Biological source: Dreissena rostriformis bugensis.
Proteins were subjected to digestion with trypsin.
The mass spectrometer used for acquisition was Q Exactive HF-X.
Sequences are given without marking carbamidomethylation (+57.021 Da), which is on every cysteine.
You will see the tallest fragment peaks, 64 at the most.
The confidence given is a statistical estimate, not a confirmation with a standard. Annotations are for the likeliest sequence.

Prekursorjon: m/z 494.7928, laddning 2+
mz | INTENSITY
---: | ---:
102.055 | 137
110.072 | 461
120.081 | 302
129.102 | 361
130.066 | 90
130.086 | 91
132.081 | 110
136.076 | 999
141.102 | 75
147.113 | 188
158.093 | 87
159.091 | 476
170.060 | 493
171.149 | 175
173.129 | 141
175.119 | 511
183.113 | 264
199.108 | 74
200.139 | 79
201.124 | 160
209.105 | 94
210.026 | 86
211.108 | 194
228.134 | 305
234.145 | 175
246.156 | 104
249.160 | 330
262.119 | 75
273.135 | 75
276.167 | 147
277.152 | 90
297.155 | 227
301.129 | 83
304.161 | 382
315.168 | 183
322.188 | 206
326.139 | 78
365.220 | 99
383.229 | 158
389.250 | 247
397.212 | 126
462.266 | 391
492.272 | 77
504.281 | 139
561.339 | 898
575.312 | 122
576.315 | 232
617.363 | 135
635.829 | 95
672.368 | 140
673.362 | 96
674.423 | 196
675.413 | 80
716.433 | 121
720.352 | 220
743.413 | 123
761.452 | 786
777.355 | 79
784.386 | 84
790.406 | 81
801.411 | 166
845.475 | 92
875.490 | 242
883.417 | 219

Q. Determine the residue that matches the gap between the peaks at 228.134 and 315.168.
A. It works out to 87.034, which fits serine (S) (residue mass 87.032).

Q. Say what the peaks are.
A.
y1-NH3	158.09
y1	175.12
a2	200.14
b2-NH3	211.11
b2	228.13
b3-H2O	297.16
b3	315.17
y4	462.27
y5	561.34
y6	674.42
y7	761.45
y8	875.49

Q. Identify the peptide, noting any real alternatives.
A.
1. LNSIVSSLR [99%]